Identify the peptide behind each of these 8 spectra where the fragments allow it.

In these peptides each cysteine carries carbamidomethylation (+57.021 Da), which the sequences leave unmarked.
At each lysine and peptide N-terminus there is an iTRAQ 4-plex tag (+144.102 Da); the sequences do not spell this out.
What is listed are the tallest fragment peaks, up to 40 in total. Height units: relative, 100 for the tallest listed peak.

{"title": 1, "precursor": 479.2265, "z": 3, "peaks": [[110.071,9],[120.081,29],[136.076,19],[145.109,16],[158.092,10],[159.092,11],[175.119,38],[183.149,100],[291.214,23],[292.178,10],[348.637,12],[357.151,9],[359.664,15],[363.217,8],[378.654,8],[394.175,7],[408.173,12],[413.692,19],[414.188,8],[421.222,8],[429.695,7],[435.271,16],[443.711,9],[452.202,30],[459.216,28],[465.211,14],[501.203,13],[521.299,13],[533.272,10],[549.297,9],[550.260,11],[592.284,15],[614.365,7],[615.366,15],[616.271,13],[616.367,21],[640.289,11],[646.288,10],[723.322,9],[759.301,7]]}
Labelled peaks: {"y1": 175.119, "y3": 435.271, "y7 2+": 443.711, "b1": 292.178, "b2": 421.222, "b3": 550.260, "y1-NH3": 158.092, "y6-NH3 2+": 378.654, "Imm-F": 120.081, "intact tag": 145.109}
Putative IDs:
- FEELNADLFR plus a calcium ion in place of two protons (+37.947 Da), site not determined	fairly high

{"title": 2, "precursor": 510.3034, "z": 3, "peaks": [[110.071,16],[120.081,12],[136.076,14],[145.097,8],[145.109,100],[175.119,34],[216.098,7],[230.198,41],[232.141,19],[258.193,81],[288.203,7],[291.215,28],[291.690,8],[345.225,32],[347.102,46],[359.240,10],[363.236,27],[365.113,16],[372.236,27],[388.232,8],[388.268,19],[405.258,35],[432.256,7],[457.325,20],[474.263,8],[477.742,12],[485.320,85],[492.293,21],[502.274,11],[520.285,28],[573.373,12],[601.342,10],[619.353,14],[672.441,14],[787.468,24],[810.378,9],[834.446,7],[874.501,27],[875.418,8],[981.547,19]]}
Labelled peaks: {"y1": 291.215, "y2": 405.258, "y3": 520.285, "y4": 619.353, "y6": 834.446, "y7 2+": 474.263, "b1": 258.193, "b2": 372.236, "b3": 485.320, "y2-NH3": 388.232, "y3-H2O": 502.274, "y4-H2O": 601.342, "a1": 230.198, "a3": 457.325, "int. SQ": 216.098, "intact tag": 145.109}
Putative IDs:
- LNIPISQVN[Deamidated]NK	high
Chemical formula: C62[13C]6H117N17[15N]2O20 | Bonds covered: 9 of 10 | Species: Mus musculus

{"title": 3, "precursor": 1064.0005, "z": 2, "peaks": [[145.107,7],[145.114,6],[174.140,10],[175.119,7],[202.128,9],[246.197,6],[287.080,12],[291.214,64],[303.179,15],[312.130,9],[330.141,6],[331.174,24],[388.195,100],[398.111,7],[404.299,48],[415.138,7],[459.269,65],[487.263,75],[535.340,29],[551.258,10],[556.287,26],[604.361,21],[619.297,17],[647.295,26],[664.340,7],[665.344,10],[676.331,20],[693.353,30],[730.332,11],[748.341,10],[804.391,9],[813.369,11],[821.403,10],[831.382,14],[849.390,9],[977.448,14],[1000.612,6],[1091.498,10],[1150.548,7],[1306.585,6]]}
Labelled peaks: no assignments
Putative IDs: no peptide assigned

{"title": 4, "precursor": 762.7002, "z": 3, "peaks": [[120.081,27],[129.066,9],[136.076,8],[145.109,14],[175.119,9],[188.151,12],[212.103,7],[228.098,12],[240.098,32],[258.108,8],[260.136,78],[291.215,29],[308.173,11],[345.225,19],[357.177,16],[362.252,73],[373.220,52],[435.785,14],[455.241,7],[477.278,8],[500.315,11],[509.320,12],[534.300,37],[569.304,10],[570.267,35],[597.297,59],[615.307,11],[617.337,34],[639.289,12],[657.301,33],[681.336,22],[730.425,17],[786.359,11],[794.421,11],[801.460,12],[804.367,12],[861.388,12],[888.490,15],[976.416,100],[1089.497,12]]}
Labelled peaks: {"y1": 291.215, "y2": 362.252, "y3": 477.278, "y4": 534.300, "y5": 681.336, "y6": 794.421, "b1": 308.173, "b2": 455.241, "b3": 570.267, "b4": 657.301, "b5": 804.367, "b6": 861.388, "b7": 976.416, "b8": 1089.497, "y2-NH3": 345.225, "y5-CH4SO": 617.337, "y6-CH4SO": 730.425, "y7-CH4SO": 801.460, "y8-CH4SO": 888.490, "b4-H2O": 639.289, "b5-H2O": 786.359, "Imm-F": 120.081, "Imm-Y": 136.076, "intact tag": 145.109}
Putative IDs:
- YFDSFGDLSSASAIM[Oxidation]GN[Deamidated]AK	high
Chemical formula: C95[13C]6H152N22[15N]2O34S | Bonds covered: 14 of 18

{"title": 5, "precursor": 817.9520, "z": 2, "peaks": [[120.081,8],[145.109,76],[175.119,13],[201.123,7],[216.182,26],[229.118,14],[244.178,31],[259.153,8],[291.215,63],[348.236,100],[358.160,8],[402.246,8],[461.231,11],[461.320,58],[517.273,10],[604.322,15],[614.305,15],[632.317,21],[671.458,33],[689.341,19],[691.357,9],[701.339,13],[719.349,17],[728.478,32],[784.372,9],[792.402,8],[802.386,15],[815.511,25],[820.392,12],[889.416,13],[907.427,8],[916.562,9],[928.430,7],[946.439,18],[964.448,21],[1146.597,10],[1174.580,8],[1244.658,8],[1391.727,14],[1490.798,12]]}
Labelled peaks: {"y1": 291.215, "y2": 348.236, "y3": 461.320, "y5": 671.458, "y6": 728.478, "y7": 815.511, "y8": 916.562, "y12": 1244.658, "y13": 1391.727, "b1": 244.178, "b5": 632.317, "b6": 719.349, "b7": 820.392, "b8": 907.427, "b9": 964.448, "b11": 1174.580, "b5-H2O": 614.305, "b6-H2O": 701.339, "b7-H2O": 802.386, "b8-H2O": 889.416, "b9-H2O": 946.439, "a1": 216.182, "a5": 604.322, "a6": 691.357, "a7": 792.402, "a11": 1146.597, "Imm-F": 120.081, "intact tag": 145.109}
Putative IDs:
- VFD[Dehydrated]GSSTSGPLLGK	low
- VFDGS[Dehydrated]STSGPLLGK	low
Species: Mus musculus

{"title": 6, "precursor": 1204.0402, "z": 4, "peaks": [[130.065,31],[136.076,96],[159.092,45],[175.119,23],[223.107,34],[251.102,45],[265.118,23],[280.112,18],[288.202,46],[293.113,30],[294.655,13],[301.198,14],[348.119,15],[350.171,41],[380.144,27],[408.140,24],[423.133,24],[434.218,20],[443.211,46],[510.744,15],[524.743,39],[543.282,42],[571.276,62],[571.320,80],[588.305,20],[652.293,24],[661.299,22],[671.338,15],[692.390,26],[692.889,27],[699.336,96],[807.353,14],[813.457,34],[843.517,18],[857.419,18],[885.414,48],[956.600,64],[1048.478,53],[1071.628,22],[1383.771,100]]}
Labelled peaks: {"y1": 175.119, "y2": 288.202, "y5": 571.320, "y6": 843.517, "y7": 956.600, "y8": 1071.628, "y11": 1383.771, "y11 2+": 692.390, "b3": 434.218, "b4": 571.276, "b5": 699.336, "b5 2+": 350.171, "b6": 885.414, "b6 2+": 443.211, "b7": 1048.478, "b7 2+": 524.743, "b9 2+": 661.299, "b11 2+": 807.353, "b9-H2O 2+": 652.293, "a4": 543.282, "a5": 671.338, "a6": 857.419, "int. SY-CO": 223.107, "int. SY": 251.102, "int. YT": 265.118, "int. YE": 293.113, "int. SYE": 380.144, "int. DYE": 408.140, "int. CFD": 423.133, "int. PTNDLK": 813.457, "Imm-Y": 136.076, "Imm-W": 159.092, "y11 2+ 13C": 692.889}
Putative IDs:
- TMGHQWYWSYEYTDYEDLCFDSYMIPTNDLKPGELR isolated at M+1	low

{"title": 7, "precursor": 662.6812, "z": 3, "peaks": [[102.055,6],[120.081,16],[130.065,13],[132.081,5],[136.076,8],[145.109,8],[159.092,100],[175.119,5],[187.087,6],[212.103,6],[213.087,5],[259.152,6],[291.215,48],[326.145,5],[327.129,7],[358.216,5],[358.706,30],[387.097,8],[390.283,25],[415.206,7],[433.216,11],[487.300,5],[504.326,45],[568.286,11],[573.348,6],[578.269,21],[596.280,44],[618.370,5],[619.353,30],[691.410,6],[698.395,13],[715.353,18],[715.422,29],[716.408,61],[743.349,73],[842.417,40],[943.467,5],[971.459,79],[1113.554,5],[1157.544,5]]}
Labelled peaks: {"y1": 291.215, "y2": 390.283, "y3": 504.326, "y4": 619.353, "y5": 716.408, "y5 2+": 358.706, "b1": 259.152, "b3": 433.216, "b4": 596.280, "b5": 743.349, "b6": 842.417, "b7": 971.459, "b8": 1157.544, "y3-NH3": 487.300, "b3-H2O": 415.206, "b4-H2O": 578.269, "a4": 568.286, "a5": 715.353, "a7": 943.467, "int. PN[Deamidated]": 213.087, "int. PN[Deamidated]N": 327.129, "Imm-E": 102.055, "Imm-F": 120.081, "Imm-Y": 136.076, "Imm-W": 159.092, "intact tag": 145.109}
Putative IDs:
- NSSYFVEWIPN[Deamidated]NVK	fairly high
Chemical formula: C87[13C]6H136N20[15N]2O26 | Bonds covered: 12 of 13

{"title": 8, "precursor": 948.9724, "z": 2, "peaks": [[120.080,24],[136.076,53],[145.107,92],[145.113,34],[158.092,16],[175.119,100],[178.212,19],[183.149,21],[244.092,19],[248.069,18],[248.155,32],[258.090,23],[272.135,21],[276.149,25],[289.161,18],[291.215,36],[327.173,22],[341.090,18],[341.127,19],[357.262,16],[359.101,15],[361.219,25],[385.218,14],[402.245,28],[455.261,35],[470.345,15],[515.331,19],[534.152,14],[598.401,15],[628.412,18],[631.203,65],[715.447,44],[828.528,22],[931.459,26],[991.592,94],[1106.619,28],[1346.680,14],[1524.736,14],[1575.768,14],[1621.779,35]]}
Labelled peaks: {"y1": 175.119, "y2": 289.161, "y3": 402.245, "y4": 515.331, "y5": 628.412, "y6": 715.447, "y7": 828.528, "y8": 991.592, "y9": 1106.619, "y12": 1524.736, "y13": 1621.779, "b1": 276.149, "y1-NH3": 158.092, "y2-NH3": 272.135, "y3-NH3": 385.218, "a1": 248.155, "int. PC": 258.090, "int. CT[Formyl]ED": 534.152, "int. PCT[Formyl]ED": 631.203, "Imm-Y": 136.076}
Putative IDs:
- MPCT[Formyl]EDYLSLILNR	fairly high
Chemical formula: C79[13C]3H133N20[15N]O26S2 | Bonds covered: 11 of 13 | Species: Bos taurus

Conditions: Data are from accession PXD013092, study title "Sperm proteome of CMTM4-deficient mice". The origin of the sample is Mus musculus. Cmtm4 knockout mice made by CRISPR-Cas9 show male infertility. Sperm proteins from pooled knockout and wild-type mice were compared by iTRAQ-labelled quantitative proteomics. Sample conditions: material: sperm; itraq mix: Cmtm4 knockout and wild type. Peptides were produced with trypsin as the protease. Spectra from Q Exactive.